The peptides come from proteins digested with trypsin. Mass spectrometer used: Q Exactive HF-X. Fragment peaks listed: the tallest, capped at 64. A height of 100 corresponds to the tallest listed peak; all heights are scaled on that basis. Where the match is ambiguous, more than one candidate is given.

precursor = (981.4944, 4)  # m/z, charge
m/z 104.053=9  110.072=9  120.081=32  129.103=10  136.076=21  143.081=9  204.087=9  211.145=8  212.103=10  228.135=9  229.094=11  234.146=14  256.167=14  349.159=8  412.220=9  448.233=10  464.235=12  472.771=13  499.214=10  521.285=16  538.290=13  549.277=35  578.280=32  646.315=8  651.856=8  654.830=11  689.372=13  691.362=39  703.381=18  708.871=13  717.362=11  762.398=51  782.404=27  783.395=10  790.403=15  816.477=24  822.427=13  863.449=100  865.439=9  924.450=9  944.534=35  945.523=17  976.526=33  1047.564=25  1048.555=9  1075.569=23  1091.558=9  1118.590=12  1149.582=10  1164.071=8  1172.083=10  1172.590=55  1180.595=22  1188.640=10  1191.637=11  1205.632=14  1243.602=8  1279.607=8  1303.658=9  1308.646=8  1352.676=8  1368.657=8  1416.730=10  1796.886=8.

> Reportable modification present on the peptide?
Yep: oxidation on M21.

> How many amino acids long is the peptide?
It has 36 residues.

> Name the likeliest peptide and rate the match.
AAIPNHVIQMLNNFPSNLHPM[Oxidation]SQFSAAITALNTESK (prob. 0.99)

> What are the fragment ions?
234.146,y2
464.235,y4
578.280,y5
691.362,y6
762.398,y7
863.449,y8
976.526,y9
1047.564,y10
1118.590,y11
1205.632,y12
1180.595,y22 2+
143.081,b2
256.167,b3
703.381,b7
816.477,b8
944.534,b9
472.771,b9 2+
1075.569,b10
538.290,b10 2+
1188.640,b11
651.856,b12 2+
1416.730,b13
708.871,b13 2+
782.404,b14 2+
129.103,y1-H2O
1172.083,y22-NH3 2+
822.427,b15-NH3 2+
865.439,b16-H2O 2+
211.145,int(IP)
212.103,int(PN)
228.135,int(LN)
229.094,int(NN)
349.159,int(PNH)
412.220,int(PSNL)
448.233,int(PNHV)
549.277,int(PSNLH)
689.372,int(PNHVIQ)
104.053,immonium M
110.072,immonium H
120.081,immonium F

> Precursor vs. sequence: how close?
Theoretical m/z = 981.4949, thus error = -0.5 ppm.

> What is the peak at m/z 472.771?
m/z 472.771 is due to b9 2+, that is, the first 9 residues (AAIPNHVIQ), charge 2+.